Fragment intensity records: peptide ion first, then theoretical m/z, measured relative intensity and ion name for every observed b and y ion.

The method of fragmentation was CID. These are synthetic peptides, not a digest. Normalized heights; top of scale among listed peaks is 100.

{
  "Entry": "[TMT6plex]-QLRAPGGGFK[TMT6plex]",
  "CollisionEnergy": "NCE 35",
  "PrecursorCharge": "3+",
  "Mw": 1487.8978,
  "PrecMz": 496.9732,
  "masses": [262.176, 314.211, 349.729, 358.229, 376.276, 396.234, 398.256, 426.766, 431.753, 455.277, 471.313, 483.788, 509.803, 523.344, 557.322, 566.345, 580.366, 627.414, 637.387, 694.409, 698.451, 791.461, 862.498],
  "heights": [3, 100, 17, 31, 55, 72, 3, 10, 14, 10, 28, 10, 7, 24, 14, 79, 31, 7, 45, 59, 3, 62, 17],
  "label": ["y2^2", "b3^2", "b4^2", "b1", "y1", "y6^2", "b5^2", "b6^2", "y7^2", "b7^2", "b2", "b8^2", "y8^2", "y2", "b9^2", "y9^2", "y3", "b3", "y4", "y5", "b4", "y6", "y7"]
}

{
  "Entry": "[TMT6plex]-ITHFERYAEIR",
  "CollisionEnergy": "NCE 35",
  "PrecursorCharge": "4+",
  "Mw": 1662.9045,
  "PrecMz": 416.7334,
  "masses": [175.119, 269.821, 288.203, 291.184, 312.835, 338.529, 343.254, 361.858, 364.718, 392.884, 404.227, 407.544, 429.240, 441.226, 444.302, 459.577, 468.749, 488.283, 497.272, 507.290, 542.283, 581.361, 610.812, 624.340, 651.346, 661.336, 688.862],
  "heights": [7, 1, 34, 17, 6, 7, 11, 7, 5, 4, 19, 23, 3, 4, 36, 39, 26, 5, 3, 3, 100, 13, 6, 3, 4, 4, 6],
  "label": ["y1", "y6^3", "y2", "b3^2", "y7^3", "b6^3", "b1", "y8^3", "b4^2", "b7^3", "y6^2", "y9^3", "b5^2", "y10^3", "b2", "b9^3", "y7^2", "y4", "b10^3", "b6^2", "y8^2", "b3", "y9^2", "b8^2", "y5", "y10^2", "b9^2"]
}

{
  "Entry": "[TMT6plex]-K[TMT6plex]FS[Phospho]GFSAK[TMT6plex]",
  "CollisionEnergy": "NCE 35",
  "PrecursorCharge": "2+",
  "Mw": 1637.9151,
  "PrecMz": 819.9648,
  "masses": [369.721, 376.276, 447.313, 479.762, 526.754, 534.345, 553.296, 587.428, 596.812, 632.331, 681.413, 734.497, 738.435, 901.495, 905.433, 958.516, 1052.502, 1105.585, 1192.617, 1263.654],
  "heights": [2, 56, 18, 1, 1, 18, 2, 43, 5, 9, 9, 33, 100, 2, 15, 3, 9, 13, 1, 8],
  "label": ["y5^2", "y1", "y2", "b4^2", "y7^2", "y3", "b5^2", "b1", "b6^2", "b7^2", "y4", "b2", "y5", "b3", "y6", "b4", "y7", "b5", "b6", "b7"]
}

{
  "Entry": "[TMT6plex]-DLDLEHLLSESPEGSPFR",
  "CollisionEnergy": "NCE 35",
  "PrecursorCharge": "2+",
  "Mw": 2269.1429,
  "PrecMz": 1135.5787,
  "masses": [345.197, 419.240, 458.281, 506.272, 546.751, 563.294, 573.308, 659.836, 686.392, 692.336, 728.365, 741.388, 789.389, 789.914, 815.435, 849.428, 854.436, 876.421, 882.946, 906.942, 926.462, 952.494, 963.484, 1005.464, 1048.523, 1065.578, 1092.496, 1178.662, 1205.580, 1265.694, 1318.664, 1394.736, 1455.723, 1481.769, 1584.765, 1697.849, 1707.864, 1764.885, 1812.876, 1851.917, 1925.960],
  "heights": [14, 6, 9, 3, 2, 37, 100, 1, 25, 2, 2, 1, 30, 9, 70, 1, 1, 77, 1, 2, 2, 64, 14, 19, 4, 56, 75, 42, 71, 6, 48, 23, 73, 10, 20, 58, 14, 3, 9, 4, 13],
  "label": ["b1", "y3", "b2", "y4", "y10^2", "y5", "b3", "y12^2", "b4", "y6", "y13^2", "b11^2", "y7", "b12^2", "b5", "y15^2", "b13^2", "y8", "b14^2", "y16^2", "b15^2", "b6", "y17^2", "y9", "b17^2", "b7", "y10", "b8", "y11", "b9", "y12", "b10", "y13", "b11", "y14", "y15", "b13", "b14", "y16", "b15", "y17"]
}

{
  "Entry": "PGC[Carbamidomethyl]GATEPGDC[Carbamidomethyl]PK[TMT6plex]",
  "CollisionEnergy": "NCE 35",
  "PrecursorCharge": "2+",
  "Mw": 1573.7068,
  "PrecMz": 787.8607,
  "masses": [315.112, 376.276, 443.171, 451.734, 473.328, 544.218, 602.297, 630.808, 633.359, 673.261, 710.824, 770.314, 805.408, 902.460, 942.362, 1031.503, 1102.393, 1132.551, 1199.446, 1260.609, 1420.640],
  "heights": [3, 6, 9, 3, 9, 5, 2, 3, 22, 34, 6, 43, 5, 100, 13, 15, 4, 13, 1, 4, 2],
  "label": ["b3", "y1", "b5", "y6^2", "y2", "b6", "y9^2", "y10^2", "y3", "b7", "y11^2", "b8", "y5", "y6", "b10", "y7", "b11", "y8", "b12", "y10", "y11"]
}

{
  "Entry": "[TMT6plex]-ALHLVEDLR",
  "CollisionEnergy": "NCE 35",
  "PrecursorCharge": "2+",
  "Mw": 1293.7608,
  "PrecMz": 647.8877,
  "masses": [288.203, 301.207, 332.721, 403.230, 414.291, 446.776, 504.290, 532.273, 551.350, 560.832, 631.341, 664.434, 744.425, 763.503, 881.484, 892.545, 994.568, 1007.572, 1120.656],
  "heights": [71, 5, 2, 4, 7, 2, 12, 1, 8, 2, 4, 8, 4, 6, 8, 7, 5, 100, 4],
  "label": ["y2", "b1", "b4^2", "y3", "b2", "b6^2", "b7^2", "y4", "b3", "b8^2", "y5", "b4", "y6", "b5", "y7", "b6", "y8", "b7", "b8"]
}

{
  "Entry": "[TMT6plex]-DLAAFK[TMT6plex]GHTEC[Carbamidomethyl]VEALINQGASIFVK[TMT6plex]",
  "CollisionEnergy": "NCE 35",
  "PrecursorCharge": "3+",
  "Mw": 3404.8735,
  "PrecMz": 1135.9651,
  "masses": [345.197, 376.276, 458.281, 475.344, 529.318, 552.845, 581.355, 600.355, 622.413, 649.885, 700.409, 735.497, 747.424, 764.930, 822.529, 844.945, 859.506, 893.566, 894.479, 939.521, 950.587, 959.001, 994.519, 1004.043, 1051.061, 1078.646, 1104.682, 1107.603, 1151.607, 1161.703, 1164.625, 1192.689, 1228.654, 1257.165, 1292.683, 1298.762, 1305.773, 1330.236, 1336.199, 1392.741, 1403.770, 1418.857, 1439.288, 1466.276, 1474.807, 1489.894, 1515.810, 1528.852, 1531.349, 1618.937, 1878.036, 1916.994],
  "heights": [5, 19, 2, 11, 4, 2, 3, 8, 22, 7, 3, 7, 4, 7, 20, 7, 2, 13, 22, 2, 34, 55, 89, 2, 100, 11, 20, 35, 3, 3, 25, 41, 39, 10, 17, 3, 18, 2, 9, 16, 3, 12, 6, 13, 7, 6, 20, 2, 8, 6, 2, 2],
  "label": ["b1", "y1", "b2", "y2", "b3", "b6^2", "b7^2", "b4", "y3", "b8^2", "b9^2", "y4", "b5", "b10^2", "y5", "b11^2", "y14^2", "y6", "b12^2", "y15^2", "y7", "b13^2", "b14^2", "y16^2", "b15^2", "y8", "b6", "b16^2", "y19^2", "b7", "b17^2", "y9", "b18^2", "b19^2", "b20^2", "b8", "y10", "y20^2", "b21^2", "b22^2", "y21^2", "y11", "y22^2", "b23^2", "y23^2", "y12", "b24^2", "b10", "y24^2", "y13", "y15", "b13"]
}

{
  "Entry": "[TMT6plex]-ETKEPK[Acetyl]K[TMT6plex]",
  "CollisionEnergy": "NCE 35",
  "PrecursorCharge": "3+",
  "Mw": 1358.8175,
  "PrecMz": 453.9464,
  "masses": [273.694, 322.221, 359.213, 376.276, 386.742, 407.729, 492.782, 546.381, 588.355, 643.434, 717.398, 814.451],
  "heights": [2, 100, 3, 24, 2, 2, 3, 8, 3, 11, 14, 2],
  "label": ["y2^2", "y3^2", "b1", "y1", "y4^2", "b5^2", "b6^2", "y2", "b3", "y3", "b4", "b5"]
}

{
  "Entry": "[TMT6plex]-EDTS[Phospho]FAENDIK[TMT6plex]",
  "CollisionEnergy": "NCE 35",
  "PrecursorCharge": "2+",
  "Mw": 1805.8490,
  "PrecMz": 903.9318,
  "masses": [359.213, 376.276, 474.240, 489.360, 575.287, 604.387, 718.430, 742.286, 847.472, 889.354, 918.509, 960.391, 1065.578, 1089.434, 1203.477, 1232.576, 1318.504, 1333.624, 1431.588, 1448.651],
  "heights": [9, 31, 63, 100, 9, 8, 28, 2, 26, 4, 22, 9, 42, 13, 8, 5, 36, 23, 14, 4],
  "label": ["b1", "y1", "b2", "y2", "b3", "y3", "y4", "b4", "y5", "b5", "y6", "b6", "y7", "b7", "b8", "y8", "b9", "y9", "b10", "y10"]
}

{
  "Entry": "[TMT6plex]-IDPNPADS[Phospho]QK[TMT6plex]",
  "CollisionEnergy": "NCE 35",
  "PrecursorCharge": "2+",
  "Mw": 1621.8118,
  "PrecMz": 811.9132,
  "masses": [343.254, 376.276, 458.281, 504.334, 555.334, 640.790, 669.377, 671.333, 766.430, 786.360, 837.467, 857.397, 952.494, 954.450, 1068.492, 1119.492, 1165.545, 1247.551, 1280.572],
  "heights": [7, 9, 100, 23, 2, 2, 16, 27, 3, 4, 3, 3, 36, 11, 23, 4, 53, 2, 3],
  "label": ["b1", "y1", "b2", "y2", "b3", "y9^2", "b4", "y3", "b5", "y4", "b6", "y5", "b7", "y6", "y7", "b8", "y8", "b9", "y9"]
}

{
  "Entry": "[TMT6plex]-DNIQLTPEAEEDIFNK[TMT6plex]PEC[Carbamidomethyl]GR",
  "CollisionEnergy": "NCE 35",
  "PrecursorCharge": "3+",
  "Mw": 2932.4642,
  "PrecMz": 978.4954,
  "masses": [345.197, 392.171, 459.240, 488.266, 521.214, 545.287, 572.324, 618.266, 618.821, 675.364, 700.383, 732.877, 797.398, 813.467, 861.920, 897.438, 914.514, 961.959, 1010.486, 1011.567, 1061.010, 1089.567, 1117.552, 1140.610, 1158.610, 1181.581, 1207.136, 1211.647, 1236.636, 1238.123, 1271.657, 1295.144, 1340.690, 1349.720, 1351.673, 1380.184, 1464.747, 1469.732, 1584.759, 1593.789, 1697.843, 1722.832, 1793.869, 1844.911, 1958.954],
  "heights": [16, 24, 22, 9, 4, 20, 22, 72, 26, 100, 58, 23, 43, 48, 7, 55, 97, 11, 64, 27, 33, 18, 22, 25, 61, 20, 2, 6, 23, 21, 29, 44, 14, 14, 7, 21, 8, 7, 46, 4, 5, 3, 3, 2, 3],
  "label": ["b1", "y3", "b2", "y6^2", "y4", "y7^2", "b3", "y5", "y8^2", "y9^2", "b4", "y10^2", "y11^2", "b5", "y12^2", "y13^2", "b6", "y14^2", "y15^2", "b7", "y16^2", "y7", "y17^2", "b8", "b16^2", "y18^2", "b17^2", "b9", "y8", "y19^2", "b18^2", "y20^2", "b10", "y9", "b19^2", "b20^2", "y10", "b11", "b12", "y11", "b13", "y12", "y13", "b14", "b15"]
}